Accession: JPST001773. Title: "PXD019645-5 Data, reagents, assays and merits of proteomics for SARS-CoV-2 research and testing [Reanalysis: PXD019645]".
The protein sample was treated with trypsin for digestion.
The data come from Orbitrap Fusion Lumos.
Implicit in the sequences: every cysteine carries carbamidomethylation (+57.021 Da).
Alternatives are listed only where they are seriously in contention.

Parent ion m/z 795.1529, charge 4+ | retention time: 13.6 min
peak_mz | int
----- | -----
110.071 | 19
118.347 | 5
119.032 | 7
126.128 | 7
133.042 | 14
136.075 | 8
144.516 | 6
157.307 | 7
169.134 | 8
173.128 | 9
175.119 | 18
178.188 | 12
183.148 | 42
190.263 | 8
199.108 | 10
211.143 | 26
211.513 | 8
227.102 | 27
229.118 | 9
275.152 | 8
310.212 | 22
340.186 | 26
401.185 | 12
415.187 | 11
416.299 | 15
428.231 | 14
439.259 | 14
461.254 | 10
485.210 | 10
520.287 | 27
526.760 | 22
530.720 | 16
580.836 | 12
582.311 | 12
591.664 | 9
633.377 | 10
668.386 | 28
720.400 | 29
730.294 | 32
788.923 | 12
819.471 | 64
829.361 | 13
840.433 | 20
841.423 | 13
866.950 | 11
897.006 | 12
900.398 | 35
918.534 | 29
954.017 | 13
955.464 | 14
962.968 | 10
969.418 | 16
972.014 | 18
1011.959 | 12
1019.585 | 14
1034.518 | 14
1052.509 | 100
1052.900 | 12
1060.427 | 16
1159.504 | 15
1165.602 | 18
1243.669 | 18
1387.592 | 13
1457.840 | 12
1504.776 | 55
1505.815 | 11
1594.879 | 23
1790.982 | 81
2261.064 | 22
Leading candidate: SCRPNDVACVLDPVHTISHTVVSLPTFR - high
Modifications: only the fixed ones
Molecular formula: C137H221N41O42S2
Intensity explained: 39%
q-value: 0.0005
Precursor neutral mass: 3176.582 Da
Assigned peaks: imm H (110.071), imm C(cam) (133.042), y1 (175.119), b7²⁺ (415.187), y4 (520.287), b9²⁺ (530.720), y5 (633.377), y6 (720.400), b6 (730.294), y14-H2O²⁺ (788.923), y7 (819.471), b7 (829.361), b8 (900.398), y8 (918.534), y9 (1019.585), b9 (1060.427), b10 (1159.504), y11 (1243.669), b12 (1387.592), y14 (1594.879), y16 (1790.982)